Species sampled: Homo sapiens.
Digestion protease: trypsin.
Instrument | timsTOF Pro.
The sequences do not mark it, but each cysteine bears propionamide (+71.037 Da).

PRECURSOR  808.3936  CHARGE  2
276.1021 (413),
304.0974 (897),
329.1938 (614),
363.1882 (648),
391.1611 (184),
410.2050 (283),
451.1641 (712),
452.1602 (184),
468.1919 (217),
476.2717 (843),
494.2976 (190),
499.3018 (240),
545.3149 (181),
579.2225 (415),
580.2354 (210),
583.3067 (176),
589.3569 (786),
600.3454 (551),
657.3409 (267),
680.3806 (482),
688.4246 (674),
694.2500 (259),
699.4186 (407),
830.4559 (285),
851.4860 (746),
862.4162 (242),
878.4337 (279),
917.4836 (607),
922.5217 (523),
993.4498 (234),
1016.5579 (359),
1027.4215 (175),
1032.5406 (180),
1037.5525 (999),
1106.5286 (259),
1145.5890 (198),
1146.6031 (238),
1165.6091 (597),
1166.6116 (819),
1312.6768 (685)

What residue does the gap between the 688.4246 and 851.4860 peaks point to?
The residue mass of tyrosine (Y) is 163.0633, which matches the gap of 163.0614.

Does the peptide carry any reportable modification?
No, nothing to report.

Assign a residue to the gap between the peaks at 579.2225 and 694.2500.
The step is 115.0275; aspartate (D) has residue mass 115.0269 and matches it.

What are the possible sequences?
CEFQDAYVLLSEK - very strong

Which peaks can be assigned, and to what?
a2 = 276.1021 | b2 = 304.0974 | y3 = 363.1882 | FQD internal = 391.1611 | b3 = 451.1641 | y4 = 476.2717 | b4 = 579.2225 | y10(2+) = 583.3067 | y5 = 589.3569 | y6 = 688.4246 | b5 = 694.2500 | y7 = 851.4860 | y8 = 922.5217 | b8 = 1027.4215 | y9 = 1037.5525 | y10 = 1165.6091 | y10 13C = 1166.6116 | y11 = 1312.6768
Probable co-eluting peptide: TLSGLEVSMVTAVPGR (2+), giving y3 = 329.1938 | y5 = 499.3018 | y6 = 600.3454 | y7 = 699.4186 | y8 = 830.4559 | y9 = 917.4836 | y10 = 1016.5579